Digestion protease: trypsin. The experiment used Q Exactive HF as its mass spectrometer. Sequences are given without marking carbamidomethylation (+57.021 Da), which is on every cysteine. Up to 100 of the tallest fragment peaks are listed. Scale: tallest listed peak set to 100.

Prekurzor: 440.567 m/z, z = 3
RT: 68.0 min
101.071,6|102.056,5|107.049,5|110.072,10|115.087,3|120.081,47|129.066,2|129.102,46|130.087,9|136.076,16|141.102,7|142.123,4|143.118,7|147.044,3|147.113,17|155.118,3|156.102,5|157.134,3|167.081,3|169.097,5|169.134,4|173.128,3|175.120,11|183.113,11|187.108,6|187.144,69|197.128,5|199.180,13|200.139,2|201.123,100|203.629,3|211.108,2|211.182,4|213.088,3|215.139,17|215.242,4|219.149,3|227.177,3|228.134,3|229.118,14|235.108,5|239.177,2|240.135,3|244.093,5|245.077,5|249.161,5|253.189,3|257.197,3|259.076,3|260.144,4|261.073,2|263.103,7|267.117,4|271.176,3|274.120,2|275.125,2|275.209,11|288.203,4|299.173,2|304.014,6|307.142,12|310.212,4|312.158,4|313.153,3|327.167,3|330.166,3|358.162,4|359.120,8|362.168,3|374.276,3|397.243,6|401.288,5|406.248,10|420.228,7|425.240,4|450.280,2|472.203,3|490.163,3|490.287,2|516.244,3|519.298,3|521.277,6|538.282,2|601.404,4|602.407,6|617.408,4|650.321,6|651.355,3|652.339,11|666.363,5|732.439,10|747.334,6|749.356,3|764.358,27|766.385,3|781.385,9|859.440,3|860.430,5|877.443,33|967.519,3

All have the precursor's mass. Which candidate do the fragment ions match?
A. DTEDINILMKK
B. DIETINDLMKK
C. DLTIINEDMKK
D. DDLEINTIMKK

DLTIINEDMKK (C). The matched b and y ions number 4 for A, 6 for B, 10 for C and 4 for D.

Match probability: 99%
Identified fragments: 102.056 immonium E, 129.102 y1-H2O, 130.087 y1-NH3, 147.113 y1, 201.123 a2, 203.629 y3 2+, 211.108 b2-H2O, 229.118 b2, 257.197 y2-H2O, 275.209 y2, 312.158 b3-H2O, 330.166 b3, 359.120 int. NED, 406.248 y3, 425.240 b4-H2O, 472.203 int. INED, 490.163 int. NEDM, 521.277 y4, 650.321 y5, 747.334 y6-NH3, 764.358 y6, 859.440 y7-H2O, 860.430 y7-NH3, 877.443 y7